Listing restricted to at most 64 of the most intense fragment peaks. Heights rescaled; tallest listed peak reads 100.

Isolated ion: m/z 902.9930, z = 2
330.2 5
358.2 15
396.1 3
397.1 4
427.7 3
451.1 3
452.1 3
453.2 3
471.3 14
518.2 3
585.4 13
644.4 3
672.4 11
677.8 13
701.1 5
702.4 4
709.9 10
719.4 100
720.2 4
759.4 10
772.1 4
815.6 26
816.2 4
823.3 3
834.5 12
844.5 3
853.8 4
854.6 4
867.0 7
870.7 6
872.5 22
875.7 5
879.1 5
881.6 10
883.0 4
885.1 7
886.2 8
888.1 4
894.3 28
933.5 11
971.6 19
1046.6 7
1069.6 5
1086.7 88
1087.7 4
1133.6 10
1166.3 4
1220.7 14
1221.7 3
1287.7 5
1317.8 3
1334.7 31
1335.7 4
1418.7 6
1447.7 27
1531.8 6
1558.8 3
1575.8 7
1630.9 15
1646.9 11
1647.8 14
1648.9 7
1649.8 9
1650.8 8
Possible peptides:
* [TMT6plex]-QINSSLVDSNMLVR (prob. 0.99)
Bonds covered: 12 of 13
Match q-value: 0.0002
From protein: Short transient receptor potential channel 4-associated protein (TRPC4AP, Q8TEL6)
Residues: 616-629
Organism: Homo sapiens
Neutral mass: 1803.971 Da
Order not shown by the fragments: S9-N10
Fragment matches: 330.2 -> a1, 358.2 -> b1, 471.3 -> b2, 518.2 -> y4, 585.4 -> b3, 644.4 -> a4, 672.4 -> b4, 702.4 -> y6-NH3, 719.4 -> y6, 720.2 -> y6 13C, 759.4 -> b5, 834.5 -> y7, 844.5 -> a6, 854.6 -> b6-H2O, 872.5 -> b6, 894.3 -> parent-H2O^2+, 933.5 -> y8, 971.6 -> b7, 1046.6 -> y9, 1069.6 -> b8-NH3, 1086.7 -> b8, 1087.7 -> b8 13C, 1133.6 -> y10, 1220.7 -> y11, 1221.7 -> y11 13C, 1287.7 -> b10, 1317.8 -> y12-NH3, 1334.7 -> y12, 1335.7 -> y12 13C, 1418.7 -> b11, 1447.7 -> y13, 1531.8 -> b12, 1630.9 -> b13

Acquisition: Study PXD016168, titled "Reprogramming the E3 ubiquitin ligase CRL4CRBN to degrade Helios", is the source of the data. Species of origin: Homo sapiens. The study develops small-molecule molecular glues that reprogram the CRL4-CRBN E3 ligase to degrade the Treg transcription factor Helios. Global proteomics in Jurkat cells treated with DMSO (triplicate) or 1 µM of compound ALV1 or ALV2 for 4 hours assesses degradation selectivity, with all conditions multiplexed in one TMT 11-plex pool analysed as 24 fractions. Sample details: run type: fraction series; strain: Jurkat; material: cells; health: T-cell acute lymphoblastic leukemia cell line; time: 4 hours; tmt channels: vehicle (DMSO) x3, ALV1 1 µM, ALV2 1 µM; fraction: 7. Digestion protease: trypsin. The instrument in this experiment was Orbitrap Fusion Lumos; ions were fragmented by CID. Fragments were measured at unit resolution, so match them within 0.5 m/z.